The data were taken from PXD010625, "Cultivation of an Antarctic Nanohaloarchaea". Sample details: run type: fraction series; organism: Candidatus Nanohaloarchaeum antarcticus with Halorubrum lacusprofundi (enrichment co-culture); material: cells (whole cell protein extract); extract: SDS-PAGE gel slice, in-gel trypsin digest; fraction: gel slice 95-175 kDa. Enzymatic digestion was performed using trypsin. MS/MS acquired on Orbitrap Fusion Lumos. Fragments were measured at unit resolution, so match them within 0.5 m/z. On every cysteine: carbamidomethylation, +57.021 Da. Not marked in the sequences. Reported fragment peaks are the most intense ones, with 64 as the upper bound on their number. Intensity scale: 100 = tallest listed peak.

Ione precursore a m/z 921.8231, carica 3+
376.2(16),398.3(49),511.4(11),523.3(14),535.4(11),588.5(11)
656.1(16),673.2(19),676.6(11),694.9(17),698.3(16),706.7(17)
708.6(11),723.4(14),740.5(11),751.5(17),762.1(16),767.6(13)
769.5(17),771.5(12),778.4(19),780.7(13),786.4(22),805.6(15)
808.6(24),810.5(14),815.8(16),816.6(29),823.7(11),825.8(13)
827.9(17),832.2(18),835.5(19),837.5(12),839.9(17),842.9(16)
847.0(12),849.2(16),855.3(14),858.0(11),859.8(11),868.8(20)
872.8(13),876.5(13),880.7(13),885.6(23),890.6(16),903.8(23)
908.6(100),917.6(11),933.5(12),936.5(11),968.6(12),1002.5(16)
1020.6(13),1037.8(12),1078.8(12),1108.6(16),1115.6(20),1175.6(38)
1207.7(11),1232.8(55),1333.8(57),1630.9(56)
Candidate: IGQEMNLFSIPTVTGPGLPLYHPPGK
Conf.: almost certain
Modifications: none
Chemical formula: C128H199N31O35S
Calculated mass: 2762.4466 Da
Explained intensity: 45%
Cleavages seen: 14 of 25
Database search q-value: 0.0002
Precursor neutral mass: 2762.447 Da
Peak labels:
398.3,y(4)
535.4,y(5) +H
698.3,y(6) +Y
908.6,y(8) +PL
1078.8,y(10) +GL
1175.6,y(11) +P
588.5,y(11)++
1232.8,y(12) +G
1333.8,y(13) +T
767.6,y(15)++ +TV
1630.9,y(16) +P
872.8,y(17)++ +I
673.2,b(6)
786.4,b(7) +L
933.5,b(8) +F
1020.6,b(9) +S
890.6,y(8)-H2O
1002.5,b(9)-H2O
1115.6,b(10)-H2O or b(21)++